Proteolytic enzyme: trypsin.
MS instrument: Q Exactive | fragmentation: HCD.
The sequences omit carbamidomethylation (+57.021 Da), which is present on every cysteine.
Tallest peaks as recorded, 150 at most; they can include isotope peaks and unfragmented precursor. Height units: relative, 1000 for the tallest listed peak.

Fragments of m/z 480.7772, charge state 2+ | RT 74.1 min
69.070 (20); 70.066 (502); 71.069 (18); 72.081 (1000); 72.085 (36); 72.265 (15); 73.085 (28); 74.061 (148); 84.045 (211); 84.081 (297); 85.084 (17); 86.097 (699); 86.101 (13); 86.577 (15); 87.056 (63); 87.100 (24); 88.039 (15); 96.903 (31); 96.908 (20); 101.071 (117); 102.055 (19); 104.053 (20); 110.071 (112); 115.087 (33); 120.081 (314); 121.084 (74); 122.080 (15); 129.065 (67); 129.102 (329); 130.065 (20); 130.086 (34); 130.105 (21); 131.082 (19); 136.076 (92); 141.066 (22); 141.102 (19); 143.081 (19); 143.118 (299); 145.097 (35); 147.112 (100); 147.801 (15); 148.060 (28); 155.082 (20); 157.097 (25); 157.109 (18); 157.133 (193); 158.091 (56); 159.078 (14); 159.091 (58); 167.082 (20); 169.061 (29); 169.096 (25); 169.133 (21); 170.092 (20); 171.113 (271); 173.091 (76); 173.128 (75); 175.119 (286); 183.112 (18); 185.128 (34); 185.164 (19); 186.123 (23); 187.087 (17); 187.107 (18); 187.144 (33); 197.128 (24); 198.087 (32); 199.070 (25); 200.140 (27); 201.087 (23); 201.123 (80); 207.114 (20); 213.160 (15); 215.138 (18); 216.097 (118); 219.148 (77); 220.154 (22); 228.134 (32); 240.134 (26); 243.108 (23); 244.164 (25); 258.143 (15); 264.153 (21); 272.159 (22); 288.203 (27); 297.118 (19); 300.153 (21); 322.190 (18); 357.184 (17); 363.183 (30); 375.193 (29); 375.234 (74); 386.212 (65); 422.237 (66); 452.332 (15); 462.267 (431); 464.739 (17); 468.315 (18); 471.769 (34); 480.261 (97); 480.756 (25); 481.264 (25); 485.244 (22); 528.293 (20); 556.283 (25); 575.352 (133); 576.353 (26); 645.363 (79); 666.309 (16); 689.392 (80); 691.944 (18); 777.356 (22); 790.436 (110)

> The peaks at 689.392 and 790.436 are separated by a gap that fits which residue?
The gap amounts to 101.044; the matching residue is threonine (T) at residue mass 101.048.

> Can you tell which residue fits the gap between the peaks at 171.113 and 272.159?
The match is threonine (T): gap 101.046, residue mass 101.048.

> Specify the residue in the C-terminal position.
Arginine, R.

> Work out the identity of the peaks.
175.119 y(1) +R
288.203 y(2) +L
375.234 y(3) +S
462.267 y(4) +S
575.352 y(5) +I
689.392 y(6) +N
790.436 y(7) +T
171.113 b(2) +VA
272.159 b(3) +T
157.109 y(1)-H2O
158.091 y(1)-NH3
422.237 y(8)-H2O^2+
143.118 a(2)
244.164 a(3)
471.769 prec-H2O^2+
145.097 internal AT-CO
155.082 internal AT-H2O
173.091 internal AT
173.128 internal IS-CO
183.112 internal IS-H2O
198.087 internal TN-H2O
200.140 internal NI-CO
201.123 internal IS
216.097 internal TN
228.134 internal NI
72.081 immonium V
74.061 immonium T
86.097 immonium L/I
87.056 immonium N
73.085 immonium V M+1
576.353 y(5) M+1

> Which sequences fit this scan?
VATNISSLR
Estimated confidence: high, 99%
Alternative assignments: none

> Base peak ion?
The peak at m/z 72.081 belongs to immonium V, i.e. the immonium ion of valine.